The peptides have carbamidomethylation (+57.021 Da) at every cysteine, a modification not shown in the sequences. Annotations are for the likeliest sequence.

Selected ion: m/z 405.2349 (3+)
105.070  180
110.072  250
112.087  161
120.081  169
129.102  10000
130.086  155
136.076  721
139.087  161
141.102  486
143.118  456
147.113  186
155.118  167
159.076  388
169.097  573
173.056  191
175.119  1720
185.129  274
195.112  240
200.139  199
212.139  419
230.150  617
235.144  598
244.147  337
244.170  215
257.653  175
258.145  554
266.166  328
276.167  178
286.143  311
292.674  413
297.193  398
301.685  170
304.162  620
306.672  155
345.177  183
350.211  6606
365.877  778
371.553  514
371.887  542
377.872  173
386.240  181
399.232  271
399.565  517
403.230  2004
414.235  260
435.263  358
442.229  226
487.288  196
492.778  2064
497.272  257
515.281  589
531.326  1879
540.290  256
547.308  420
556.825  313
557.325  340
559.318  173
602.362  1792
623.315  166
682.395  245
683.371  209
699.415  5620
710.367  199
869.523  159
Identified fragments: 175.12 -> y1 | 304.16 -> y2 | 403.23 -> y3 | 531.33 -> y4 | 266.17 -> y4^2+ | 602.36 -> y5 | 301.69 -> y5^2+ | 699.42 -> y6 | 350.21 -> y6^2+ | 869.52 -> y8 | 435.26 -> y8^2+ | 492.78 -> y9^2+ | 556.83 -> y10^2+ | 371.55 -> y10^3+ | 230.15 -> b2 | 345.18 -> b3 | 515.28 -> b5 | 258.15 -> b5^2+ | 306.67 -> b6^2+ | 683.37 -> b7 | 257.65 -> y4-17^2+ | 682.40 -> y6-17 | 212.14 -> b2-18 | 497.27 -> b5-18 | 487.29 -> a5 | 399.23 -> p-18^3+ | 141.10 -> internal PA-28 | 169.10 -> internal PA | 173.06 -> internal DG | 200.14 -> internal AK | 297.19 -> internal PAK | 414.24 -> internal KDGI | 112.09 -> Imm-R-17 | 371.89 -> y10^3+ 13C | 557.33 -> y10^2+ 13C
Matches:
* TKDGIPAKVER: 99%
Formula: C52H92N16O17 | Precursor mass error: +0.2 ppm | From protein: Large ribosomal subunit protein uL2 (rplB, Q2SU30) | Residues: 70-80 | Species: Burkholderia thailandensis

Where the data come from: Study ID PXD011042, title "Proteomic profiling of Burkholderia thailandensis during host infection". Organisms in this study: Homo sapiens and Burkholderia thailandensis. Digestion was done with trypsin. The instrument used was Q Exactive.